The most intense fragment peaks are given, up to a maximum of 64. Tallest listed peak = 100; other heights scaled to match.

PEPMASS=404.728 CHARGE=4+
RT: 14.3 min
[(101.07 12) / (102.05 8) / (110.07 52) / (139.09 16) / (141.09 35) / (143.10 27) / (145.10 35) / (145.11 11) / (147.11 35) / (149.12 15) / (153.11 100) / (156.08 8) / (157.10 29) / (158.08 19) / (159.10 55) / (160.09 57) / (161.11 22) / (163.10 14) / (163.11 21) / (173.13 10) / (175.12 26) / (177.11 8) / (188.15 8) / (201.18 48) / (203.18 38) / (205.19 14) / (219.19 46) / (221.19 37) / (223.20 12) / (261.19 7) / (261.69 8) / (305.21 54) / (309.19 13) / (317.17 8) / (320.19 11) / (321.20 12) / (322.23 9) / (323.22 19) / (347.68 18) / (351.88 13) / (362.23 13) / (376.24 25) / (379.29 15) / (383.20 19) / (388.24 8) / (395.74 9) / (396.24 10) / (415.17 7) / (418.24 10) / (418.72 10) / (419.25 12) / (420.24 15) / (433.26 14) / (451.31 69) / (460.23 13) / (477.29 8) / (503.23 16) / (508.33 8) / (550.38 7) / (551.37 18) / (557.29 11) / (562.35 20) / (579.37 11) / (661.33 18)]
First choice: (itraq8)-DHHAATEVK(itraq8)
Confidence: near certain
Chemical formula: C56[13C]14H114N20[15N]2O21; Monoisotopic mass: 1614.8939 Da; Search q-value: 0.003; Taxon: Penaeus vannamei; Neutral mass: 1614.883 Da; Residues the ladder does not order: T6-E7
Explained peaks: 451.31 [y1 +K(itraq8)], 550.38 [y2 +V], 420.24 [b1 +(itraq8)-D], 557.29 [b2 +H], 347.68 [b3++ +H], 383.20 [b4++ +A], 418.72 [b5++ +A], 460.23 [b6-H2O++], 102.05 [imm. E], 110.07 [imm. H], 305.21 [cleaved tag]

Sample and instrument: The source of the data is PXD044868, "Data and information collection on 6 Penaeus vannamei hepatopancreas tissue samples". Sample organism: Penaeus vannamei. Experimental condition: material: hepatopancreas; treatment: white spot syndrome virus infection; time: 12 h post infection. Proteolysis: trypsin. Measurements were performed with Q Exactive HF as the instrument.